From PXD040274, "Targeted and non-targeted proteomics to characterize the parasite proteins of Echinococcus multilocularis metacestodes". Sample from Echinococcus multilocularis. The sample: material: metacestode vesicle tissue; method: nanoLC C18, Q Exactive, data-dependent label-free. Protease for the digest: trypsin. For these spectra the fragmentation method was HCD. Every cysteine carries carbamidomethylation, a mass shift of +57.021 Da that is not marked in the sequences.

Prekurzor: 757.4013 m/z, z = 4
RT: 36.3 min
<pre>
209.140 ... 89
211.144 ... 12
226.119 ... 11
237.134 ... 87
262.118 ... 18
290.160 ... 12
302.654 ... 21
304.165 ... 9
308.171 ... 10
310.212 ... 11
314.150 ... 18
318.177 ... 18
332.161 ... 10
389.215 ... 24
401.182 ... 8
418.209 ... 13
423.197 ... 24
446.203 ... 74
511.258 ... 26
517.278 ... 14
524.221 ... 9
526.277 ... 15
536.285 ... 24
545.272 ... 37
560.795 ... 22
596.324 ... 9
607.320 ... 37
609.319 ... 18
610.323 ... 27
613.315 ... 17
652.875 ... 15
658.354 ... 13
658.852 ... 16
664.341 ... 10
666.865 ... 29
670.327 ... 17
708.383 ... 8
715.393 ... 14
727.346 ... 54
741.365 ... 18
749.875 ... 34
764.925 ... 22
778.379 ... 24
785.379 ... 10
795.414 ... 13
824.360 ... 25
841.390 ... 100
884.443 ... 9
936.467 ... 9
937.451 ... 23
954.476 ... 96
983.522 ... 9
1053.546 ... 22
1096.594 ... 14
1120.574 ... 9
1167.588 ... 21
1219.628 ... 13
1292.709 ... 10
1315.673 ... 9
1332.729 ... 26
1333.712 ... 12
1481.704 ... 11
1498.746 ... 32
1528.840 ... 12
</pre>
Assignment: HVADLAGNKDVVLPVPSFNVLNGGSHAGNK 99%
Formula: C133H212N40O41; Error: +0.9 ppm; Bond coverage: 23 of 29; Protein: Enolase (EmuJ_000514200, A0A068Y6F2); Protein positions: 133-162; Protein's organism: Echinococcus multilocularis; Neutral mass: 3025.576 Da; Order taken from the database: H1-V2, K9-D10, P16-F18, G28-K30
Labelled peaks: 841.390 (y9), 954.476 (y10), 209.140 (a2), 237.134 (b2), 446.203 (internal-PSFN), 727.346 (y8), 607.320 (b6), 545.272 (internal-PSFNV), 749.875 (y15++), 1498.746 (y15), 666.865 (b13++), 610.323 (b12++), 1332.729 (b13), 511.258 (b10++), 824.360 (y9-NH3), 389.215 (y4), 423.197 (b4), 778.379 (b8), 536.285 (b5), 937.451 (y10-NH3), 764.925 (b15++), 560.795 (b11++), 1053.546 (y11), 1167.588 (y12), 741.365 (y15-NH3++), 318.177 (y3), 262.118 (internal-FN), 314.150 (internal-PSF-H2O), 670.327 (y7), 613.315 (y6), 658.852 (b13-NH3++ 13C), 526.277 (y5), 715.393 (b14++), 1219.628 (b12), 658.354 (b13-NH3++), 211.144 (internal-LP), 290.160 (b3-H2O), 1528.840 (b15), 1481.704 (y15-NH3), 310.212 (internal-VLP), 308.171 (b3), 332.161 (internal-PSF), 664.341 (b7), 1120.574 (b11), 936.467 (y10-H2O), 304.165 (b6++)